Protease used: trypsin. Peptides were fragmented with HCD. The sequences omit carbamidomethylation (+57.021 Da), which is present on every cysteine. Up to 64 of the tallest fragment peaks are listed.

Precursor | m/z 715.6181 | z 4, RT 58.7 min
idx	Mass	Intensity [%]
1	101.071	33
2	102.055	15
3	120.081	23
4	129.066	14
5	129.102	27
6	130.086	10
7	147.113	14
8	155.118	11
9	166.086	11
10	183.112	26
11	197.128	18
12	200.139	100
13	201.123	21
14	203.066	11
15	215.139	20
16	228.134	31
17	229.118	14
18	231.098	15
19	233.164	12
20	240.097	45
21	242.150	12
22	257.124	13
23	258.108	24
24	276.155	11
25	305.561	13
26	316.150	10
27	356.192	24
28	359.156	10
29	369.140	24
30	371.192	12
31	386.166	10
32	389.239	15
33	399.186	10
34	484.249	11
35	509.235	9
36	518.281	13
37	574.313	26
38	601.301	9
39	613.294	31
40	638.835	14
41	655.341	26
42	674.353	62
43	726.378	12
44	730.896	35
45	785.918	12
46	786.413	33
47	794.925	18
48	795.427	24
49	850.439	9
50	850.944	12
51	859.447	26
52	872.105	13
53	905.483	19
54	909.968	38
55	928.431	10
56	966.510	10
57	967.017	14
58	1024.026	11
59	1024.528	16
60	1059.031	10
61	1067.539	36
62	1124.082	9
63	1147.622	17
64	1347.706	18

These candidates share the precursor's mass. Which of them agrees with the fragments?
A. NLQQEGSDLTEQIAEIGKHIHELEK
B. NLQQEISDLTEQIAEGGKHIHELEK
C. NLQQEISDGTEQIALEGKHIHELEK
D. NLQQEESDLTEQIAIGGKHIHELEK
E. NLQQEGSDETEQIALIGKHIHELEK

B

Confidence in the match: very high
Fragment matches:
immonium Q	101.071
immonium E	102.055
y_1-H2O	129.102
y_1-NH3	130.086
y_1	147.113
IS-H2O internal	183.112
LT-H2O internal	197.128
a_2	200.139
IS internal	201.123
SD internal	203.066
LT internal	215.139
b_2	228.134
DL internal	229.118
TE internal	231.098
QE-H2O internal	240.097
LQ internal	242.150
QQ internal	257.124
QE internal	258.108
y_2	276.155
ISD internal	316.150
b_3	356.192
TEQ internal	359.156
QEI internal	371.192
QQE internal	386.166
y_3	389.239
b_4	484.249
HELE internal	509.235
y_4	518.281
y_10++	574.313
b_5	613.294
y_11++	638.835
y_5	655.341
y_12++	674.353
b_6	726.378
y_13++	730.896
y_14-H2O++	785.918
y_14-NH3++	786.413
y_14++	794.925
y_14++ M+1	795.427
y_15-H2O++	850.439
y_15-H2O++ M+1	850.944
y_15++	859.447
y_7	905.483
y_16++	909.968
b_8	928.431
y_17++	966.510
y_17++ M+1	967.017
y_18++	1024.026
y_18++ M+1	1024.528
y_19-NH3++	1059.031
y_19++	1067.539
y_20++	1124.082
y_10	1147.622
y_12	1347.706